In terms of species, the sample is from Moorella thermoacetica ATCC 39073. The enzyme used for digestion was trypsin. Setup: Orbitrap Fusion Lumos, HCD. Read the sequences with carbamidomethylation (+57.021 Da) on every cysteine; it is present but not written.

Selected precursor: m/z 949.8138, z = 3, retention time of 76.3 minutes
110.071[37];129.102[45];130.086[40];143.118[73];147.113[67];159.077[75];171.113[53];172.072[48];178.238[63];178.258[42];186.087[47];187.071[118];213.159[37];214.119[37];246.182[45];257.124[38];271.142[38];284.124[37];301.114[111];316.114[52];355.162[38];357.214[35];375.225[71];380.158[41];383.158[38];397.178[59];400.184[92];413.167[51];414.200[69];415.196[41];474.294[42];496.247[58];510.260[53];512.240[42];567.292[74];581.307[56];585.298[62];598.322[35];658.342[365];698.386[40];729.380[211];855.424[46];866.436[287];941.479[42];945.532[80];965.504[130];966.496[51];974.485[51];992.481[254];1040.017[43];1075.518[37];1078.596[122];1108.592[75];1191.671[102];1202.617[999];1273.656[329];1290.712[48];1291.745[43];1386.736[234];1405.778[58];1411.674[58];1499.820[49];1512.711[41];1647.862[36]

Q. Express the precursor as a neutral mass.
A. It comes to 2846.420 Da, via (m/z − 1.00728) × 3.

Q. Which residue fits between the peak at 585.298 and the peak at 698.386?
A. Between the peaks lies a gap of 113.088, matching leucine or isoleucine (L/I), for which the residue mass is 113.084.

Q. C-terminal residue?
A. Lysine, symbol K.

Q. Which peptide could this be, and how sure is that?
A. AVGTGQALAMGDQGNADVLLVHAPADEVK
Assignment confidence: secure

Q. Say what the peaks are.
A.
147.113	y1 +K
246.182	y2 +V
375.225	y3 +E
658.342	y6 +PAD
729.380	y7 +A
866.436	y8 +H
965.504	y9 +V
1078.596	y10 +L
1191.671	y11 +L
1405.778	y13 +DV
1647.862	y16 +GNA
974.485	y19^2 +GDQ
1040.017	y20^2 +M
1075.518	y21^2 +A
171.113	b2 +AV
585.298	b7
698.386	b8 +L
129.102	y1-H2O
130.086	y1-NH3
357.214	y3-H2O
496.247	b6-H2O
567.292	b7-H2O
143.118	a2
257.124	internal GQA
284.124	internal PAD
301.114	internal GDQ
316.114	internal ADE
355.162	internal APAD
400.184	internal NADV
413.167	internal PADE
110.071	H immonium

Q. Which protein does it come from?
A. Extracellular solute-binding protein, family 1 (Moth_0067, Q2RMD3), residues 80 to 108 (other genes whose proteins hold it: 2).

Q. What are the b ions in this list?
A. b2, b7 and b8.